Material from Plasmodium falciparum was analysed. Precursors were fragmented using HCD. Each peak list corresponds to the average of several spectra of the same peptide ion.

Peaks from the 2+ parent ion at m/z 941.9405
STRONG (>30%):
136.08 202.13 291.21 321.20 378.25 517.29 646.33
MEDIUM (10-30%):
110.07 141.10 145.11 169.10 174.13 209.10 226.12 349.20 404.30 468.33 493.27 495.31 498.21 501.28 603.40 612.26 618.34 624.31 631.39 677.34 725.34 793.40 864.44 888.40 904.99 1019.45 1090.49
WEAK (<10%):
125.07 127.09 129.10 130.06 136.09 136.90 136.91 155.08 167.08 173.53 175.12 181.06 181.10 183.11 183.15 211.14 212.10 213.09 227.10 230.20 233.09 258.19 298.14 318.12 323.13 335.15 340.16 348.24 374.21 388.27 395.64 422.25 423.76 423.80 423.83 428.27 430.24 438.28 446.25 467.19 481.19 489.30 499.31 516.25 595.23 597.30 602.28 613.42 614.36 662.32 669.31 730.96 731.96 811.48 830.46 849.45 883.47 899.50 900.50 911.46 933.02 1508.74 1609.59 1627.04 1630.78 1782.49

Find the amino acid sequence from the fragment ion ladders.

The 2+ precursor ion, m/z 941.9405, has neutral mass 1881.866 Da.

y series, C-terminal residue first, counted from water plus a proton (19.018):
y1 175.12: +156.10 = R
y(n) 335.15: +160.03 = a gap, perhaps C + G
y(n) 498.21: +163.06 = Y
y(n) 612.26: +114.05 = N
y(n) 725.34: +113.08 = L/I
y(n) 888.40: +163.06 = Y
y(n) 1019.45: +131.05 = M
y(n) 1090.49: +71.04 = A
Step from the final y ion to the whole peptide (MH+): 792.38 = an open gap

b ions in order from the N-terminus, measured from a proton (1.007):
b1 202.13: +201.12 = G with the terminal +144.10
b2 349.20: +147.07 = F
b3 446.25: +97.05 = P
b4 517.29: +71.04 = A
b5 646.33: +129.04 = E
b6 793.40: +147.07 = F
b7 864.44: +71.04 = A

Result: (+144.10)-GFPAEFAMYLNY<gap 160.03>R, incomplete where a mass is shown. L = Leu or Ile.

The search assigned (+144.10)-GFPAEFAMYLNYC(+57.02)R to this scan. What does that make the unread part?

C(+57.02) weighs 160.031, for the gap of 160.03.
Peptide mass: 1881.866 Da (calculated).

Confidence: 99%
Peak labels: 136.08 is imm. Y, 145.11 is cleaved tag, 174.13 is a1, 175.12 is y1, 202.13 is b1, 298.14 is int PAE, 318.12 is y2-NH3, 321.20 is a2, 335.15 is y2, 349.20 is b2, 446.25 is b3, 481.19 is y3-NH3, 489.30 is a4, 498.21 is y3, 516.25 is int PAEFA, 517.29 is b4, 595.23 is y4-NH3, 612.26 is y4, 618.34 is a5, 646.33 is b5, 725.34 is y5, 793.40 is b6, 864.44 is b7, 888.40 is y6, 1019.45 is y7, 1090.49 is y8